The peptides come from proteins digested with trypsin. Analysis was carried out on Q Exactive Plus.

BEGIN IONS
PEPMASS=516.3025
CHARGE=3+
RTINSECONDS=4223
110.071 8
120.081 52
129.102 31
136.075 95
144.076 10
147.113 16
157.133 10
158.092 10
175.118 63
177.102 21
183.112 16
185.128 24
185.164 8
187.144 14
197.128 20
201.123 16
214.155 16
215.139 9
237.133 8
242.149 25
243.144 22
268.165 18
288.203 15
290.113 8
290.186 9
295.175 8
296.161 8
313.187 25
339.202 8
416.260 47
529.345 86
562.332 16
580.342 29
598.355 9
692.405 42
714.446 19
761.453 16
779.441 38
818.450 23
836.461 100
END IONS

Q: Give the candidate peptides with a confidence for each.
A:
- QLALATIGSYIQLR (prob. 0.99)

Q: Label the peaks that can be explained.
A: immonium Y at 136.08, LA-CO internal at 157.13, y1-NH3 at 158.09, y1 at 175.12, LA internal at 185.13, TI-CO internal at 187.14, TI-H2O internal at 197.13, a2 at 214.16, TI internal at 215.14, b2 at 242.15, y2 at 288.20, b3-H2O at 295.18, b3-NH3 at 296.16, b3 at 313.19, y3 at 416.26, y4 at 529.35, b6-H2O at 580.34, b6 at 598.36, y5 at 692.41, y6 at 779.44, y7-H2O at 818.45, y7 at 836.46

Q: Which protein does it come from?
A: Uncharacterized protein (PTTT1_LOCUS55213, A0A8J9SHC8), residues 454 to 467.

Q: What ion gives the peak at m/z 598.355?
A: The signal at m/z 598.355 is annotated b6: the first 6 residues (QLALAT), charge 1+.